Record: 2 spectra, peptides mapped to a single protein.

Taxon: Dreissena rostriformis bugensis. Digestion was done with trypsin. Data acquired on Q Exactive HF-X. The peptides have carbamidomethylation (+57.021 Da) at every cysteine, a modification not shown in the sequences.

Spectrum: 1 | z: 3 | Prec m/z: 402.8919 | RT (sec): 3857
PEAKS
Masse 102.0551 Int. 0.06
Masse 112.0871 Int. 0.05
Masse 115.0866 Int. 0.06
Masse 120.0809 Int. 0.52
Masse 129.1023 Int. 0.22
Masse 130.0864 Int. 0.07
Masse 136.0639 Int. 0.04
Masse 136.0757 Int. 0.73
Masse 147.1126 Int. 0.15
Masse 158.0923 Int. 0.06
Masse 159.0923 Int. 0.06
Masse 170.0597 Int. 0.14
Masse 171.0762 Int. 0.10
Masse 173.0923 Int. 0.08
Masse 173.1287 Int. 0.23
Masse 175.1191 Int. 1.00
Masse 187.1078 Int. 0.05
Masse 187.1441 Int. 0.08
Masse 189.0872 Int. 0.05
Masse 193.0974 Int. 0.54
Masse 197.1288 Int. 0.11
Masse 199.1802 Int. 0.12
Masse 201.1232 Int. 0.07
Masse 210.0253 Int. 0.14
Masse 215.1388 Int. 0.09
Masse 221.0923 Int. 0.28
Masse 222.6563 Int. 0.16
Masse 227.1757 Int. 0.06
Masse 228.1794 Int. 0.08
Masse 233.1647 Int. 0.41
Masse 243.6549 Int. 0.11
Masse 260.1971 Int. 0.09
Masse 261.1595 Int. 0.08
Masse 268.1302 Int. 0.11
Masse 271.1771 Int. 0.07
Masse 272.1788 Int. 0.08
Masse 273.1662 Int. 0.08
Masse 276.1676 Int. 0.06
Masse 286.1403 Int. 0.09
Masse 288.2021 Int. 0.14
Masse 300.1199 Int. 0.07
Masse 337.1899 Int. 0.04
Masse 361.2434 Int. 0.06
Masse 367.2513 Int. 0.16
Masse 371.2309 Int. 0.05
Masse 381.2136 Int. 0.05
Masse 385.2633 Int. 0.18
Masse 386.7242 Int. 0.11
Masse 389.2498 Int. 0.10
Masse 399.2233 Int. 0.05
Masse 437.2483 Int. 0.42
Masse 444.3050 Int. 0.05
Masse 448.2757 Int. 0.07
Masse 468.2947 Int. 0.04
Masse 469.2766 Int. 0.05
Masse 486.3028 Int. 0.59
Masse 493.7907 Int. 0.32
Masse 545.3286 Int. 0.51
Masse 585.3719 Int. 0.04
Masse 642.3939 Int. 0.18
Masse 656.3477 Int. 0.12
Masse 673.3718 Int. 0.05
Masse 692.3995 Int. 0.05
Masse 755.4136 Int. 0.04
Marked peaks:
ion	m/z
y(1) +R	175.1191
y(3) +LR	444.3050
y(3)++	222.6563
y(5) +ND	673.3718
y(5)++	337.1899
y(6)++ +V	386.7242
y(7)++ +T	437.2483
y(8)++ +I	493.7907
b(2) +GY	221.0923
y(1)-NH3	158.0923
y(5)-NH3	656.3477
y(6)-NH3	755.4136
a(2)	193.0974
imm(R-NH3)	112.0871
imm(Y)	136.0757
Putative IDs:
1) GYITVNDLRR, 99%

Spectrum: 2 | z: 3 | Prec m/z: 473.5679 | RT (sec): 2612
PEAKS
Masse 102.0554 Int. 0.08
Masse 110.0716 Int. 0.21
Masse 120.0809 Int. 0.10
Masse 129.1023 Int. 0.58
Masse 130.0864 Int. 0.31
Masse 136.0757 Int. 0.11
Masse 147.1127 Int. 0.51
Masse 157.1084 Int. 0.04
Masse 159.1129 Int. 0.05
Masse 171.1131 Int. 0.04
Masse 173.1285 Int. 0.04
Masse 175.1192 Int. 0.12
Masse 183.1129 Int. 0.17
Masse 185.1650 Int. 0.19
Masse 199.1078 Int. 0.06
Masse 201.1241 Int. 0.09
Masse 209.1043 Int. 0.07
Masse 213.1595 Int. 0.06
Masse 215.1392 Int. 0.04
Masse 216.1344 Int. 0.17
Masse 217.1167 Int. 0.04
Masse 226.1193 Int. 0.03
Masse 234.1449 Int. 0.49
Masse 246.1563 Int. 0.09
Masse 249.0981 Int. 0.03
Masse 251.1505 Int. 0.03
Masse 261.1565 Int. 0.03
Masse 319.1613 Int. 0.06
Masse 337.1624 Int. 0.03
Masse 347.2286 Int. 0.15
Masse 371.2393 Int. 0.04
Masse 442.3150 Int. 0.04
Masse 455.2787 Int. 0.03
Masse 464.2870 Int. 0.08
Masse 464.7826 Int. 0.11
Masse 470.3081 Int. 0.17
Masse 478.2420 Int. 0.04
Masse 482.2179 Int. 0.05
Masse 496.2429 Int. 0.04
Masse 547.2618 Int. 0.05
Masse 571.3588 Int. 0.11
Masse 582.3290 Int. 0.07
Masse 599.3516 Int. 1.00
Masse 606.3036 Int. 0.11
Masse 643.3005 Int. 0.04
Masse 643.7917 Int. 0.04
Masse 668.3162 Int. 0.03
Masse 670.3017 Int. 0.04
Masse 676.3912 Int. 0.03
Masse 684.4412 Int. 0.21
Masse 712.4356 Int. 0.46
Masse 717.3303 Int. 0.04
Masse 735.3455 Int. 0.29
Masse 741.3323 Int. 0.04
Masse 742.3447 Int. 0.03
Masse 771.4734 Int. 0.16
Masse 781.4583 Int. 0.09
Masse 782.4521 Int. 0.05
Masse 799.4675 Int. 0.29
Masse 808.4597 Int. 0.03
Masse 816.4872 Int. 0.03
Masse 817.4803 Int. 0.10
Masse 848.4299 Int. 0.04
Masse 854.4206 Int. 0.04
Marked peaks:
ion	m/z
y(1) +K	147.1127
y(3) +GD	319.1613
y(4) +Y	482.2179
y(6) +ST	670.3017
y(7) +A	741.3323
y(8) +L	854.4206
y(9)++ +H	496.2429
y(1)-H2O	129.1023
y(1)-NH3	130.0864
b(5)-H2O	547.2618
a(1)	102.0554
a(2)	201.1241
int(AQH)	337.1624
imm(H)	110.0716
imm(Y)	136.0757
Putative IDs:
1) EVAQHLASTYGDK, 99%
Probably mixed in: VIEGATMAR [z=2] - y(1) 175.1192, b(2) 213.1595, y(2) 246.1563, y(4) 478.2420, y(6) 606.3036, y(7) 735.3455, y(8) 848.4299

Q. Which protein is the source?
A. Glycerol-3-phosphate dehydrogenase (DPMN_189351, A0A9D4DUQ8, Dreissena polymorpha).

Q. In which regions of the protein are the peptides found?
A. EVAQHLASTYGDK (493-505), GYITVNDLRR (640-649).

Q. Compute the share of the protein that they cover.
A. In residues: 23 of 667, or 3%.